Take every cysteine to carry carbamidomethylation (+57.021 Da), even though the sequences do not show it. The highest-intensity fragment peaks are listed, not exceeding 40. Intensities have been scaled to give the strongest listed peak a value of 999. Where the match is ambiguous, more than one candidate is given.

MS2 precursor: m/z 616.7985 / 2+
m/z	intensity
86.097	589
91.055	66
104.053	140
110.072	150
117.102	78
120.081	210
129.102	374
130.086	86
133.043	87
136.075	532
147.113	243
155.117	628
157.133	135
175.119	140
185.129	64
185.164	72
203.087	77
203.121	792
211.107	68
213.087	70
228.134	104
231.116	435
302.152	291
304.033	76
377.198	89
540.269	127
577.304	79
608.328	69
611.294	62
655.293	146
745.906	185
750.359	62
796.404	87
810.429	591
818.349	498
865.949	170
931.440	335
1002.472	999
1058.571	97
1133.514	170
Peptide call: VMALYDYSE(me)K
Match confidence: good, 85%
Next best: none in contention
Mods: methylation on E9; Calculated monoisotopic mass: 1231.5795 Da; Precursor error: +2.4 ppm; Bonds covered: 8 of 9; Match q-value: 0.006
Explained peaks: Imm-L/I (86.097), Imm-M (104.053), y1-H2O+ (129.102), y1-NH3+ (130.086), Imm-Y (136.075), y1+ (147.113), internal-AL-CO (157.133), internal-AL (185.129), a2+ (203.121), b2+ (231.116), b3+ (302.152), y3+ (377.198), y4+ (540.269), y5+ (655.293), y6+ (818.349), y7+ (931.440), y8+ (1002.472), y9+ (1133.514)

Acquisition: The enzyme used for digestion was trypsin. Instrument: Q Exactive HF (fragmentation by HCD).